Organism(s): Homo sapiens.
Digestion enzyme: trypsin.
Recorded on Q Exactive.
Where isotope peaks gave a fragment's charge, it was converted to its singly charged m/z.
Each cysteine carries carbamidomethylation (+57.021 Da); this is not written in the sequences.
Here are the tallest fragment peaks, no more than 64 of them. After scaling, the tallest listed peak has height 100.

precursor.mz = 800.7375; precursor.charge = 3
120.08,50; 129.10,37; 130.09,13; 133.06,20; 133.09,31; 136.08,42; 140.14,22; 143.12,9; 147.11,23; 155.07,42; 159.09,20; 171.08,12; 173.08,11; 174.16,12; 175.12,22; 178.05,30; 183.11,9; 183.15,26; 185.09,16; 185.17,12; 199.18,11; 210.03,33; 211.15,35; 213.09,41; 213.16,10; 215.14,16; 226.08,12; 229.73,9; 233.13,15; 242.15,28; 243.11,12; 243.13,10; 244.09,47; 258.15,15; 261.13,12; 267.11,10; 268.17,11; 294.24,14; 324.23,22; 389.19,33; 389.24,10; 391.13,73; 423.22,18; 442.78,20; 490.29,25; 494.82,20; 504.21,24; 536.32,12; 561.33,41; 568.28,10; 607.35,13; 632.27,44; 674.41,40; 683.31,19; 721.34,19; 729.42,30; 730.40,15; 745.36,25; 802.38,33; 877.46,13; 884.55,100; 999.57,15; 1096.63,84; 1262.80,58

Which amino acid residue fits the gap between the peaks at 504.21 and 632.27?
The difference is 128.06, which corresponds to glutamine (Q), residue mass 128.06.

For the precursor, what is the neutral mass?
The neutral mass is 2399.191 Da, from (m/z − 1.00728) × 3.

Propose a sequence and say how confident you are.
* DQM[Oxidation]LQIQNSTEPDPLLATLEK (prob. 0.99)

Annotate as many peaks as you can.
  129.10 y1-H2O
  130.09 y1-NH3
  147.11 y1
  226.08 b2-H2O
  244.09 b2
  258.15 y2-H2O
  324.23 internal-PLL
  389.19 internal-QM[Oxidation]L
  389.24 y3
  391.13 b3
  423.22 internal-PDPL
  442.78 y8^2+
  490.29 y4
  504.21 b4
  561.33 y5
  568.28 b5-CH4SO
  607.35 internal-PDPLLA
  632.27 b5
  674.41 y6
  745.36 b6
  884.55 y8
  999.57 y9
  1096.63 y10

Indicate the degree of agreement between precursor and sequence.
Calculation gives m/z 800.7369, hence an error of +0.7 ppm.

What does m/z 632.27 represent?
Assignment for m/z 632.27: b5, i.e. the first 5 residues (DQMLQ), charge 1+.

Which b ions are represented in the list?
b2, b3, b4, b5 and b6.